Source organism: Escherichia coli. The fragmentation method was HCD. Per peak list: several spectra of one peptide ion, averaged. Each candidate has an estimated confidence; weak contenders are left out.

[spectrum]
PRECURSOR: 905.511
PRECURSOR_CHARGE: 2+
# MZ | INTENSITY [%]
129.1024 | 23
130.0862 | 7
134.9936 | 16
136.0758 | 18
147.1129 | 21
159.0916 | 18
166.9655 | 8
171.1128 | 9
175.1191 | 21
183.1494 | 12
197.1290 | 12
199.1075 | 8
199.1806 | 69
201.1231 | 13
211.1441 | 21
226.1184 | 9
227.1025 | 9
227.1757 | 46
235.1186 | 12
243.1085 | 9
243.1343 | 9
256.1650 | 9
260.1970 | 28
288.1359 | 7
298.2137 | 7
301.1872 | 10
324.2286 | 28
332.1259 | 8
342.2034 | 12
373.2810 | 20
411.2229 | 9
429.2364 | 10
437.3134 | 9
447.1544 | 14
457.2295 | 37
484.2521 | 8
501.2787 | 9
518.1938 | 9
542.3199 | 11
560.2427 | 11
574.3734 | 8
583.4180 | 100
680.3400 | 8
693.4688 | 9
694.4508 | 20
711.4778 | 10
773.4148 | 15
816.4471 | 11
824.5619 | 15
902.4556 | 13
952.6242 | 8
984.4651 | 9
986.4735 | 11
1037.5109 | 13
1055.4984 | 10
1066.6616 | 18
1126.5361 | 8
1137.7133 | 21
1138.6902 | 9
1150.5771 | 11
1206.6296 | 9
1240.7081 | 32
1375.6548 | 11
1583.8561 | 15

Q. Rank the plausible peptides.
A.
- ILDDLCANQLQPLLLK (99%)

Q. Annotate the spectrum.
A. y1-H2O (129.10), y1-NH3 (130.09), y1 (147.11), int. PL-CO (183.15), a2 (199.18), int. PL (211.14), int. QP (226.12), b2 (227.18), int. NQ (243.11), y2 (260.20), int. LCA (288.14), int. PLL (324.23), int. DLC (332.13), b3 (342.20), y3 (373.28), a4 (429.24), int. PLLL (437.31), int. DDLC (447.15), b4 (457.23), int. NQLQ (484.25), y5 (583.42), y6-NH3 (694.45), y6 (711.48), y7 (824.56), y8 (952.62), y9 (1066.66), y11 (1240.71), y14 (1583.86)

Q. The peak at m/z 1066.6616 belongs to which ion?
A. That's y9 at m/z 1066.6616, in other words the last 9 residues (NQLQPLLLK), charge 1+.

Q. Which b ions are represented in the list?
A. b2, b3 and b4.

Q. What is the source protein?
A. Glutarate 2-hydroxylase (glaH, P76621), residues 70 to 85.